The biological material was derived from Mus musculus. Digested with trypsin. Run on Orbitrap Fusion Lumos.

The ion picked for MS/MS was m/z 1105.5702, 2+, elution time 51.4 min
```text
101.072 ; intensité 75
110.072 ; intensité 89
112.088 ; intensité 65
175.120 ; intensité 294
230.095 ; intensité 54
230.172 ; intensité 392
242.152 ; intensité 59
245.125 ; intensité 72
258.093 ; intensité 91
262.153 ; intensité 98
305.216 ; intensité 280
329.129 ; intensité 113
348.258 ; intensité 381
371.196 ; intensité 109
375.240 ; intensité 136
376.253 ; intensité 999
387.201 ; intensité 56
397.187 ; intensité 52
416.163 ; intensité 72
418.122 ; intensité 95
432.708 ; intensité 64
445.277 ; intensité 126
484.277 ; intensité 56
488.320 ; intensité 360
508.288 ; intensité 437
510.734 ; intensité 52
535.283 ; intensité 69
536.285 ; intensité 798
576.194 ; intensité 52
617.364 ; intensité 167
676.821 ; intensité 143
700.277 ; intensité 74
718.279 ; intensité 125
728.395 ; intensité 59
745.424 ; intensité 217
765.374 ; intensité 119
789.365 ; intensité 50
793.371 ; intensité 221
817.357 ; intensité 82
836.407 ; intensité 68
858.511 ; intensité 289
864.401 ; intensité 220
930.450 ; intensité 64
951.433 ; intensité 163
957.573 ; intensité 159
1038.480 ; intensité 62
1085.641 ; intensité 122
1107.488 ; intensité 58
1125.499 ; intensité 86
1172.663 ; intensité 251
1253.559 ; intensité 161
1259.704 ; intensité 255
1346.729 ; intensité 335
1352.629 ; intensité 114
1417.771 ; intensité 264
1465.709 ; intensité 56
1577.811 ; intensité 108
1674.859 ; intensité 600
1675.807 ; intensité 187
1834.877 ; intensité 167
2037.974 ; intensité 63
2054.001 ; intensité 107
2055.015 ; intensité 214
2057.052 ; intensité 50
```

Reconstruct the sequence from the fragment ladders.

In neutral form, the 2+ precursor at m/z 1105.5702 has a mass of 2209.126 Da.

y series from the C-terminal end, starting value H2O + H+ (19.018):
y1 175.120: +156.102 = R
y2 262.153: +87.033 = S
y3 375.240: +113.087 = L/I
y4 488.320: +113.080 = L/I
y5 617.364: +129.044 = E
y6 745.424: +128.060 = Q
y7 858.511: +113.087 = L/I
y8 957.573: +99.062 = V
y9 1085.641: +128.068 = Q
y10 1172.663: +87.022 = S
y11 1259.704: +87.041 = S
y12 1346.729: +87.025 = S
y13 1417.771: +71.042 = A
y14 1577.811: +160.040 = C(+57.02)
y15 1674.859: +97.048 = P
y16 1834.877: +160.018 = C(+57.02)
Step from the last y ion to MH+: 375.26 = A with the terminal +304.21

The b ions, taken from the N-terminus, build up from a proton (1.007):
b1 376.253: +375.246 = A with the terminal +304.21
b2 536.285: +160.032 = C(+57.02)
b4 793.371: +257.086 = perhaps C(+57.02) + P, or E + Q (order unknown)
b5 864.401: +71.030 = A
b6 951.433: +87.032 = S
b7 1038.480: +87.047 = S
b8 1125.499: +87.019 = S
b9 1253.559: +128.060 = Q
b10 1352.629: +99.070 = V
b11 1465.709: +113.080 = L/I

The peptide comes out as (tmtpro)-AC(cam)PC(cam)ASSSQVLQELLSR, calculated mass 2209.116 Da. The masses do not tell L from I, so that choice is not read from the ladders.

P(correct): 99%
Fragment matches: 376.253 (b1); 536.285 (b2); 1674.859 (y15); 508.288 (a2); 348.258 (a1); 488.320 (y4); 1346.729 (y12); 175.120 (y1); 858.511 (y7); 305.216 (cleaved tag); 1417.771 (y13); 1259.704 (y11); 1172.663 (y10); 793.371 (b4); 864.401 (b5); 745.424 (y6); 617.364 (y5); 1834.877 (y16); 951.433 (b6); 1253.559 (b9); 957.573 (y8); 375.240 (y3); 1085.641 (y9); 765.374 (a4); 1352.629 (b10); 329.129 (internal-PC(cam)A); 371.196 (internal-LQE); 1577.811 (y14); 262.153 (y2); 418.122 (internal-C(cam)PC(cam)); 258.093 (internal-C(cam)P); 1125.499 (b8); 101.072 (immonium Q); 416.163 (internal-PC(cam)AS); 245.125 (y2-17); 836.407 (a5); 112.088 (immonium R-17); 1038.480 (b7); 728.395 (y6-17); 242.152 (internal-LQ); 1107.488 (b8-18); 1465.709 (b11); 484.277 (internal-LQEL); 230.095 (internal-C(cam)P-28)